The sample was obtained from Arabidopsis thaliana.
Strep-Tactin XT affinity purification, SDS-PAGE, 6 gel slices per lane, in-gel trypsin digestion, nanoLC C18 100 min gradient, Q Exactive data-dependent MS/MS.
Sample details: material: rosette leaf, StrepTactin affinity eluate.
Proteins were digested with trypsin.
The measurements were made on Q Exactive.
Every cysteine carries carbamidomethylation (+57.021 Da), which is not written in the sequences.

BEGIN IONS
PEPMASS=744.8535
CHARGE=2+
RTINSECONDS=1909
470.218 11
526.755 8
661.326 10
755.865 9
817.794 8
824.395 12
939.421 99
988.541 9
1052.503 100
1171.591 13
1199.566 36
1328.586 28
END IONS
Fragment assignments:
ion	m/z
b8	1052.50
b7	939.42
b9	1199.57
b6	824.40
b7 2+	470.22
b5	661.33
b8 2+	526.76
Suggested sequence: EREFVYDLFEAA [probable, 85%]
PTMs: none
Monoisotopic mass: 1487.6933 Da
Share of listed intensity explained: 80%
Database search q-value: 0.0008
Protein match: NAD(P)H-quinone oxidoreductase subunit H, chloroplastic (ndhH, P56753)
Protein positions: 137-148
Organism: Arabidopsis thaliana
Precursor neutral mass: 1487.692 Da